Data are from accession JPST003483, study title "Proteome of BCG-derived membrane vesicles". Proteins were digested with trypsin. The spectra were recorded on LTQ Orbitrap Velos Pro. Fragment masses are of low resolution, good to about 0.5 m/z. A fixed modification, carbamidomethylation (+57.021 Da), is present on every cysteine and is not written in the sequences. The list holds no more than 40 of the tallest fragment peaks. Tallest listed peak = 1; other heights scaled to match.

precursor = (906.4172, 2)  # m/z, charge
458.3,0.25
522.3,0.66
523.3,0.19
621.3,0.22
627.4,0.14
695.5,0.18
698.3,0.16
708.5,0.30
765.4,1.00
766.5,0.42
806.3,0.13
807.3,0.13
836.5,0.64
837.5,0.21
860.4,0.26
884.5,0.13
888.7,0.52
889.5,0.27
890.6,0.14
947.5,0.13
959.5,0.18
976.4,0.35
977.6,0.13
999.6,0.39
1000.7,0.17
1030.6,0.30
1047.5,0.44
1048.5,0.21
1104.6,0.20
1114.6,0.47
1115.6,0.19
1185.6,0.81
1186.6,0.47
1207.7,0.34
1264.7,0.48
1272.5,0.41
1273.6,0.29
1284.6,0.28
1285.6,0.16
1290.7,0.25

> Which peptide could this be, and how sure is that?
SNYYVADYAGSVSIM[Oxidation]R (99%)

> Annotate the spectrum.
522.3 = y4 | 621.3 = y5 | 708.5 = y6 | 765.4 = y7 | 836.5 = y8 | 999.6 = y9 | 1114.6 = y10 | 1185.6 = y11 | 1284.6 = y12 | 806.3 = y14^2 | 627.4 = b5 | 698.3 = b6 | 976.4 = b8 | 1047.5 = b9 | 1104.6 = b10 | 1290.7 = b12 | 523.3 = y4 isotope | 766.5 = y7 isotope | 837.5 = y8 isotope | 977.6 = b8 isotope | 1000.7 = y9 isotope | 1048.5 = b9 isotope | 1115.6 = y10 isotope | 1186.6 = y11 isotope | 1285.6 = y12 isotope

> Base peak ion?
The peak at m/z 765.4 comes from y7, that is, the last 7 residues (GSVSIMR), charge 1+.

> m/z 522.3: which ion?
The m/z 522.3 peak is y4, meaning the last 4 residues (SIMR), charge 1+.

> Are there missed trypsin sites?
None were missed.

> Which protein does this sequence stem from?
Serine/threonine protein phosphatase PstP (pstP, P9WHW5), residues 325 to 340.